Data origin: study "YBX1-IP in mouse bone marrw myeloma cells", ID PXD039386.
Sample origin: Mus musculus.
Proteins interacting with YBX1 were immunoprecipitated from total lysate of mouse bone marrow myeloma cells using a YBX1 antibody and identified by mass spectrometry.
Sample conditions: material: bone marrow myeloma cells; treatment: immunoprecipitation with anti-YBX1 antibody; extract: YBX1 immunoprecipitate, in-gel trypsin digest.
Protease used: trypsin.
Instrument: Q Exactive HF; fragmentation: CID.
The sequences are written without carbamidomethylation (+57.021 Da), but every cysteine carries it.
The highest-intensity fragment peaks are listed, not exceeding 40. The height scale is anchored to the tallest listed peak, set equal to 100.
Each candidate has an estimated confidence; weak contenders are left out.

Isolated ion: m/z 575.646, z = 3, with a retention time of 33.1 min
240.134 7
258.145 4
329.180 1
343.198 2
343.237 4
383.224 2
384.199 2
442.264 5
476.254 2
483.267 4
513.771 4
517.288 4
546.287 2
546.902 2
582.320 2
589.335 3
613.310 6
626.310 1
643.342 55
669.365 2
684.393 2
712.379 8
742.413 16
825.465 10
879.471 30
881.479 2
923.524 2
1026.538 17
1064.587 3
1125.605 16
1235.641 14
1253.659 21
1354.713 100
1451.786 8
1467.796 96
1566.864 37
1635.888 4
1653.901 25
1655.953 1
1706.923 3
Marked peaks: 546.287 = y4 | 643.342 = y5 +P | 742.413 = y6 +V | 879.471 = y7 +H | 1026.538 = y8 +F | 513.771 = y8(2+) | 1125.605 = y9 +V | 1253.659 = y10 +Q | 1354.713 = y11 +T | 1467.796 = y12 +I | 1566.864 = y13 +V | 1653.901 = y14 +S | 258.145 = b3 +ASV | 626.310 = y5-NH3 | 1635.888 = y14-H2O | 240.134 = b3-H2O | 582.320 = b6-H2O | 483.267 = b9-H2O(2+) | 1064.587 = b10-H2O | 329.180 = internal TQV | 343.198 = internal ITQ | 442.264 = internal VITQ | 476.254 = internal TQVF
Call: ASVITQVFHVPLEER [high]
Modifications: none; Molecular formula: C78H125N21O23; Monoisotopic mass: 1723.9257 Da; Intensity explained: 86%; Cleavages seen: 11 of 14; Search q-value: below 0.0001; Protein match: Vigilin (Hdlbp, Q8VDJ3); Location: 73-87; Organism: Mus musculus